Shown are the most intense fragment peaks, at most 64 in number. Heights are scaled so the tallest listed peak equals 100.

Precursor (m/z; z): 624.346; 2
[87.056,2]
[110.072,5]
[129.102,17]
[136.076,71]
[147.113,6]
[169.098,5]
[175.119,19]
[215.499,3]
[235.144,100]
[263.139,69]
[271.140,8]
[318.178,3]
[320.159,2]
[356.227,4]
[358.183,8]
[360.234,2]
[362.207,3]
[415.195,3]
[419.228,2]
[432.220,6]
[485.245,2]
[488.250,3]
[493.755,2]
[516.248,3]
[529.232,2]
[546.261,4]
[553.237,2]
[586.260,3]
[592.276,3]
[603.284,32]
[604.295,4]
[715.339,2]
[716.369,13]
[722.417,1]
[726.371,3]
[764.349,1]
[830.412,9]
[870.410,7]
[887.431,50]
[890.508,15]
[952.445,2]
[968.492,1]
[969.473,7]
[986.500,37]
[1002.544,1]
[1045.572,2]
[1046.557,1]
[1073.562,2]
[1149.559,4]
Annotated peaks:
136.076	immonium Y
175.119	y1
358.183	b4
722.417	y6
890.508	y8
1002.544	b10
1045.572	a11
1073.562	b11
ID: GSGRPASLYLAR
Match probability: 0.90
Modified residues: none; Molecular formula: C54H90N18O16; Intensity explained: 22%; Backbone bonds with an ion: 4 of 11; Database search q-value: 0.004; Residues whose order the peaks leave open: G1-R4, P5-A6, S7-L10
Likely also present: VYVGNLGNNGNK, charge 2, m/z 624.82; its peaks: y1 147.113, b2 263.139, y3 318.178, b3 362.207, b4 419.228, y4 432.220, y5 546.261, y6 603.284, y7 716.369, y8 830.412, y9 887.431, y10 986.500, y11 1149.559

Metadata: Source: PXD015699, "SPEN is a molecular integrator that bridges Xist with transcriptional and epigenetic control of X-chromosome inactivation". Source species: Mus musculus. Experimental condition: material: nuclear extract; extract: GFP-trap immunoprecipitate. Protease used: trypsin. The instrument in this experiment was Q Exactive HF-X; ions were fragmented by HCD.